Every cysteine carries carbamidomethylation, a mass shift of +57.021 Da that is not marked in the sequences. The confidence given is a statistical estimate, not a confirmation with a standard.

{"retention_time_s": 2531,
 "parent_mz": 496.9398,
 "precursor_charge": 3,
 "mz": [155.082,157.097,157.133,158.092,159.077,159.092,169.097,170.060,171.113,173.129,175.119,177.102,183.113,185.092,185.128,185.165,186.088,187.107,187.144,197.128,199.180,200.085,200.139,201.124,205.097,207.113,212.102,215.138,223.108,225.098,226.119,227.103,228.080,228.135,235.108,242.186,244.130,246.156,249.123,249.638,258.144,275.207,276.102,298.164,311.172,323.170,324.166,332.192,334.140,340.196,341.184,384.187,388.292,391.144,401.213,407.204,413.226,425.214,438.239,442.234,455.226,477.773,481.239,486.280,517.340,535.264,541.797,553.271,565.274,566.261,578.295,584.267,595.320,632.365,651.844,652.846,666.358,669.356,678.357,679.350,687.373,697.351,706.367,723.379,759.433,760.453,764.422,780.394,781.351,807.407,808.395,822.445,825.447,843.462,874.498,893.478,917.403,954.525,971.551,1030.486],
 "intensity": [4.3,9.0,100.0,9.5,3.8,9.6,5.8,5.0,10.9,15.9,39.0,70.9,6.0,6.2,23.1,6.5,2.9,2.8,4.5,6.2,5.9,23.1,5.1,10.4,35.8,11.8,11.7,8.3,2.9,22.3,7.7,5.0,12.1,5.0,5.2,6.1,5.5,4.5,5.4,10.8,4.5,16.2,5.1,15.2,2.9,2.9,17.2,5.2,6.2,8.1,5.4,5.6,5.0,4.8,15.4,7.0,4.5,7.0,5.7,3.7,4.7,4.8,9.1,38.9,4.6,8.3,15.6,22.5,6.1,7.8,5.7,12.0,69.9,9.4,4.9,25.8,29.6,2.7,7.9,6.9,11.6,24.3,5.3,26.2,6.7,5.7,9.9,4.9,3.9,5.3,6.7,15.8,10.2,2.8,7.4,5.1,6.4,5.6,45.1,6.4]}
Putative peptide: ALGFEPNKDEIKK
Match confidence: confident, 99%
Theoretical neutral mass: 1487.7984 Da; Precursor mass error: -0.6 ppm; Intensity explained: 29%; Bond coverage: 7 of 12
Marked peaks: a2 = 157.133, y8 = 971.551, y8^2 = 486.280, y11^2 = 652.846, int PNKDEI = 697.351, b2 = 185.128, y2 = 275.207, y9-18^2 = 541.797, int PNKDE = 584.267, y5 = 632.365, int PNK = 340.196, y7 = 874.498, int GFE = 334.140, y6 = 760.453, y8-17 = 954.525, y3 = 388.292, int PNKD = 455.226

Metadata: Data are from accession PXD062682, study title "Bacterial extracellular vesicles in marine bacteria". Experimental condition: organism: marine metagenome; setting: surface seawater, about 6 m depth, South Pacific Ocean. Peptides were produced with trypsin as the protease. The mass spectrometer used was Q Exactive HF, with HCD as the fragmentation method.